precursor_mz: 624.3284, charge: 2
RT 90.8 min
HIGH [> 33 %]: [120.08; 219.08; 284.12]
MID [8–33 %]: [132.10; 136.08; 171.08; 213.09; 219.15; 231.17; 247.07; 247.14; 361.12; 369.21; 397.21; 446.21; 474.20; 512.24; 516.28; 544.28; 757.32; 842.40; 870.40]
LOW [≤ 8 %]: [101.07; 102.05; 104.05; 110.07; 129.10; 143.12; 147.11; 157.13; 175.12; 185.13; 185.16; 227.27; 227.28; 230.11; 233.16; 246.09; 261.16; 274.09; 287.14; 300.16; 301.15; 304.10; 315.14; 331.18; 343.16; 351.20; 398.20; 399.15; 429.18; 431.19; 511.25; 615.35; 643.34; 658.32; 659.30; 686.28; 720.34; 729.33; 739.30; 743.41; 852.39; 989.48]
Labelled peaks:
132.10 y1
231.17 y2
247.07 b2
304.10 b3
361.12 b4
474.20 b5
686.28 b7
757.32 b8
870.40 b9
739.30 b8-H2O
852.39 b9-H2O
219.08 a2
446.21 a5
729.33 a8
842.40 a9
157.13 int(AL-CO)
185.13 int(AL)
213.09 int(PD)
219.15 int(FV-CO)
233.16 int(LF-CO)
246.09 int(MGG)
247.14 int(FV)
261.16 int(LF)
284.12 int(PDA)
300.16 int(DAL)
397.21 int(LPDA)
544.28 int(PDALF)
643.34 int(PDALFV)
104.05 immonium M
120.08 immonium F
Ranked matches:
  DMGGLPDALFVI | highly likely, 90%
Modified residues: none
Elemental formula: C57H90N12O17S
Share of listed intensity explained: 69%
Backbone bonds with an ion: 9 of 11
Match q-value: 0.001
Specificity: one end was not made by the enzyme

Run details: Proteins were cut into peptides with trypsin. The spectra were recorded with HCD fragmentation.